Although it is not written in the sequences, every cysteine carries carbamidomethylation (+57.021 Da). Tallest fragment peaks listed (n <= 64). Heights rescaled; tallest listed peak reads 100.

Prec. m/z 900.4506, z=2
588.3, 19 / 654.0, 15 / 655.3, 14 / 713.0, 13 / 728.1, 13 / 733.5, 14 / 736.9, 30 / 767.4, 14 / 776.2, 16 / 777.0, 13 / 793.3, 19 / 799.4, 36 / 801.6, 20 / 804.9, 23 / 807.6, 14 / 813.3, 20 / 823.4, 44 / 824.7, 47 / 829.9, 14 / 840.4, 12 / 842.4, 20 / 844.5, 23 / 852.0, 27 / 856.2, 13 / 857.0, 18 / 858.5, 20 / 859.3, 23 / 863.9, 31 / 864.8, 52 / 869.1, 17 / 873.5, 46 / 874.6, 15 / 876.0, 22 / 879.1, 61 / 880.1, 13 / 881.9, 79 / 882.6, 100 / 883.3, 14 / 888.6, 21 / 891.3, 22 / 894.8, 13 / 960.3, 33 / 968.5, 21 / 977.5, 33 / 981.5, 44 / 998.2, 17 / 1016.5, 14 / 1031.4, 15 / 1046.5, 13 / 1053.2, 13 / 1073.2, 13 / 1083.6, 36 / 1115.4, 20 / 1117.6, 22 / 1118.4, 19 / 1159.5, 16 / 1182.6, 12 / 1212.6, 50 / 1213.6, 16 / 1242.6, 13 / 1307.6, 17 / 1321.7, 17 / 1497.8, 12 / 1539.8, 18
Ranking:
1. VDIFISGSGTGGTFTGAGR [90%]
Modified residues: none
Formula: C78H122N22O27
Explained intensity: 19%
Bond coverage: 5 of 18
Protein match: Tryptophan synthase beta chain-like PALP domain-containing protein (KP509_11G000400, A0A8T2TNG1)
Location: 204-222
Organism: Ceratopteris richardii
Neutral mass: 1798.887 Da
Interpreted peaks:
823.4	y9
981.5	y11
1212.6	y14
736.9	y16 2+
588.3	b5
977.5	b10
1497.8	b16
858.5	b9-H2O
1016.5	b11-H2O
1321.7	b14-H2O
1213.6	y14 isotope

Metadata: The sample under study is from Ceratopteris richardii. Experimental condition: run type: fraction series; material: frond extract; extract: native extract, size exclusion chromatography. Digestion of the proteins employed trypsin. Source instrument: Orbitrap Fusion. Fragment m/z values are accurate only to about 0.5.